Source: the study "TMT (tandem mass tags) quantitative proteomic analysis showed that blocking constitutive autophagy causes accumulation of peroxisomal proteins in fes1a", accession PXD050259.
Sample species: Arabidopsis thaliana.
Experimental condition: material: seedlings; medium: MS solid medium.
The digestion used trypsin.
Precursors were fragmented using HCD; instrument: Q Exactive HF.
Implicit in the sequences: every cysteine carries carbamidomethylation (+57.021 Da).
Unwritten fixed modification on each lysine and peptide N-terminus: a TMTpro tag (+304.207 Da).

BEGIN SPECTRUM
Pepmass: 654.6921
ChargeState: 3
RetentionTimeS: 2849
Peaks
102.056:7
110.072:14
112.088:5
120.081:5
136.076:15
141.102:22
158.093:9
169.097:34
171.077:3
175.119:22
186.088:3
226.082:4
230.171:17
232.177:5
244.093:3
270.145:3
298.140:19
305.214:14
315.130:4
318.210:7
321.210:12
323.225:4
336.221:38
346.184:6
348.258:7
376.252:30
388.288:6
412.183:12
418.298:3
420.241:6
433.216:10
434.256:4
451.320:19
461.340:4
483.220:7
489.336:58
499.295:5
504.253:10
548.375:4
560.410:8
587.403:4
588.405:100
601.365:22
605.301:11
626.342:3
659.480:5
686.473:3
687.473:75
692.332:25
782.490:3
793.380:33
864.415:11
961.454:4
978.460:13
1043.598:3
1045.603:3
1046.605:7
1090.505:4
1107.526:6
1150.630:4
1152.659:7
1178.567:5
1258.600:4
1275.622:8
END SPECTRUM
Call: ALVVPAENATSTASGNR (prob. 0.99)
Mods: only the fixed ones
Elemental formula: C76[13C]7H141N23[15N]2O29
Theoretical neutral mass: 1961.0503 Da
Error: +2.1 ppm
Intensity explained: 70%
Cleavages seen: 13 of 16
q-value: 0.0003
Observed mass: 1961.054 Da
Residues whose order the peaks leave open: P5-E7, G15-N16
Assigned peaks:
  102.056 immonium E
  112.088 immonium R-NH3
  141.102 int(PA-CO)
  158.093 y1-NH3
  169.097 int(PA)
  175.119 y1
  186.088 int(NA)
  226.082 int(EN-H2O)
  244.093 int(EN)
  298.140 int(PAE)
  305.214 tag ion
  315.130 int(AEN)
  346.184 y3
  348.258 a1
  376.252 b1
  412.183 int(PAEN)
  433.216 y4
  461.340 a2
  483.220 int(PAENA)
  489.336 b2
  504.253 y5
  560.410 a3
  588.405 b3
  605.301 y6
  659.480 a4
  687.473 b4
  692.332 y7
  793.380 y8
  864.415 y9
  978.460 y10
  1152.659 b9-NH3